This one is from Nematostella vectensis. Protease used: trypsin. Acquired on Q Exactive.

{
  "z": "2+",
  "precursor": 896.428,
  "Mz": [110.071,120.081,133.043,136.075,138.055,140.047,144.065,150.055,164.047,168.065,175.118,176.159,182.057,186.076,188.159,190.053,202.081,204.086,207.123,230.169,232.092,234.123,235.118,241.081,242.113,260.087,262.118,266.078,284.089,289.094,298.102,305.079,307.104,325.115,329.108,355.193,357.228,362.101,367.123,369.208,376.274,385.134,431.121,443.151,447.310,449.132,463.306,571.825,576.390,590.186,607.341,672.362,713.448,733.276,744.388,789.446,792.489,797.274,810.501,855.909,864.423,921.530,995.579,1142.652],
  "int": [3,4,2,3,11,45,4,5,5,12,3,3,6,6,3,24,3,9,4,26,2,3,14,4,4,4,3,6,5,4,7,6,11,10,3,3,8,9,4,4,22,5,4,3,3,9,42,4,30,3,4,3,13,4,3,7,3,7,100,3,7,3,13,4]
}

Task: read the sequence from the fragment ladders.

Converting the precursor at m/z 896.428 (2+) to neutral mass gives 1790.841 Da.

We read the y series from the C-terminus, starting from water plus a proton (19.018):
y1 376.274: +357.256 = K(+229.16)
y2 463.306: +87.032 = S
y3 576.390: +113.084 = L/I
y4 713.448: +137.058 = H
y5 810.501: +97.053 = P
y7 995.579: +185.078 = a gap that fits A + N, or G + Q (order open)
y8 1142.652: +147.073 = F
Whole peptide (MH+) minus the last y ion: 649.20 = an unread stretch

b ladder from the N-terminus, baseline proton = 1.007:
b1 190.053: +189.046 = M(+15.99) with the terminal +42.01
b2 305.079: +115.026 = D
b3 362.101: +57.022 = G
b4 449.132: +87.031 = S
b? 797.274: +348.142 = an unread stretch

From b 449.132, y 1142.652 and the neutral mass: 201.07 = a gap that fits N + S (order open)

Together the steps give [Acetyl]-M[Oxidation]DGS[201.07]F[185.078]PHLSK[TMT6plex], with each open stretch written as its mass. Each L may be isoleucine.

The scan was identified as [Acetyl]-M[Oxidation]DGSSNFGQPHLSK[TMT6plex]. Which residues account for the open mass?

SN weighs 201.075, for the gap of 201.07.
GQ weighs 185.080, for the gap of 185.078.
Calculated mass 1790.846 Da; observed 1790.841 Da.

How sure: very high, 99%
Labelled peaks: 376.274 [y1]; 463.306 [y2]; 576.390 [y3]; 713.448 [y4]; 810.501 [y5]; 995.579 [y7]; 1142.652 [y8]; 571.825 [y8^2]; 672.362 [y10^2]; 744.388 [y12^2]; 190.053 [b1]; 305.079 [b2]; 362.101 [b3]; 449.132 [b4]; 797.274 [b7]; 792.489 [y5-H2O]; 921.530 [y6-NH3]; 241.081 [b2-CH4SO]; 298.102 [b3-CH4SO]; 385.134 [b4-CH4SO]; 431.121 [b4-H2O]; 733.276 [b7-CH4SO]; 864.423 [prec-CH4SO^2]; 202.081 [internal SN]; 207.123 [internal PH-CO]; 232.092 [internal GSS]; 234.123 [internal NF-CO]; 235.118 [internal PH]; 260.087 [internal DGS]; 262.118 [internal NF]; 110.071 [imm. H]; 120.081 [imm. F]; 230.169 [tag ion]